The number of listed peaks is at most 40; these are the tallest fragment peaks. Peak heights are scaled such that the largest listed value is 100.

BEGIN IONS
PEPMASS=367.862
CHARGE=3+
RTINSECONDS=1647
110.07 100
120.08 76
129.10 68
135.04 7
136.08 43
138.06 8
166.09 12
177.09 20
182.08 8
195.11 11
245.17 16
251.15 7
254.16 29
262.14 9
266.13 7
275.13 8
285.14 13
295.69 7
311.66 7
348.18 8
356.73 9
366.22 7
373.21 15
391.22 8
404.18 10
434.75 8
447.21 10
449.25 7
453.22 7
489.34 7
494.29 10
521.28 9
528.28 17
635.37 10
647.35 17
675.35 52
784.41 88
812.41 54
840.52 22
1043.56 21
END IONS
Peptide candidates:
* RPHHFHLSA (firm)
Modifications: none | Molecular formula: C50H72N18O11 | Calculated mass: 1100.5628 Da | Backbone bonds with an ion: 6 of 8 | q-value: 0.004 | Source protein: Basement membrane-specific heparan sulfate proteoglycan core protein (HSPG2, P98160) | Observed mass: 1100.564 Da | Order not fixed by the main ion series: R1-P2, S8-A9
Ions assigned: 110.07 (imm H) | 784.41 (a6) | 120.08 (imm F) | 812.41 (b6) | 675.35 (b5) | 254.16 (b2) | 177.09 (y2) | 528.28 (b4) | 647.35 (a5) | 373.21 (b3-H2O) | 285.14 (int(HF)) | 391.22 (b3) | 275.13 (int(HH)) | 251.15 (int(HL))

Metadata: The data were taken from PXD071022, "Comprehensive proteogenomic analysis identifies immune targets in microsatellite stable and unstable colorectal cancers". Organism: Homo sapiens. Recorded for this sample: material: primary tumor tissue (colon); clinical group: colorectal adenocarcinoma; extract: HLA class I peptides (W6/32 immunoprecipitation). Enzyme field: none; sample not digested. Instrument: Orbitrap Ascend.